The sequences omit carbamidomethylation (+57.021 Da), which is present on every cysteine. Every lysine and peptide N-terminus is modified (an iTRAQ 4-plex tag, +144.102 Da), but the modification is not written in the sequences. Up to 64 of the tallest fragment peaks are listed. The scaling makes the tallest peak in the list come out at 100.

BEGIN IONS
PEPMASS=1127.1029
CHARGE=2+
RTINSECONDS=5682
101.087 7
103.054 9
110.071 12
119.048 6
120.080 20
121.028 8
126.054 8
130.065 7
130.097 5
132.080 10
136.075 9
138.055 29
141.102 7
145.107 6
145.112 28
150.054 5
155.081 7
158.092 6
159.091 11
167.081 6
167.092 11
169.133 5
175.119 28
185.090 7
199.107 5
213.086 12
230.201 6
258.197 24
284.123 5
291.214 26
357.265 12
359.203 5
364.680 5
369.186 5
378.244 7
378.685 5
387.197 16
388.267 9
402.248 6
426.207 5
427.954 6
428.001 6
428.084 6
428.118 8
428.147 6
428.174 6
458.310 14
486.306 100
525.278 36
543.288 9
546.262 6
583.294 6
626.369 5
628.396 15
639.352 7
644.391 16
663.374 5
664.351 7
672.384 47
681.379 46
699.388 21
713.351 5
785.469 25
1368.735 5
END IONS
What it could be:
- LVEWIIVQCGPDVGRPDR - fairly confident, 90%
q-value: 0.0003; Source protein: Transgelin (TAGLN, Q01995); Position in protein: 30-47; Protein's organism: Homo sapiens; Measured neutral mass: 2252.191 Da
Fragment ions: b3 486.306, b4 672.384, y6-H2O 681.379, PDVGR internal 525.278, y1 175.119, b5 785.469, b1 258.197, y6 699.388, a4 644.391, y3 387.197, a3 458.310, b2 357.265, PD internal 213.086, W immonium 159.091, PD-CO internal 185.090, GP internal 155.081, a1 230.201, y5-NH3 583.294, y1-NH3 158.092, GRPD internal 426.207, y3-H2O 369.186

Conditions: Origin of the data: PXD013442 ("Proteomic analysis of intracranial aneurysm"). Taxon: Homo sapiens. Sample conditions: material: brain vessel tissue; groups in itraq mix: control and three intracranial aneurysm subgroups (pooled). The peptides come from proteins digested with trypsin. The spectra come from LTQ Orbitrap, and fragmentation was by HCD.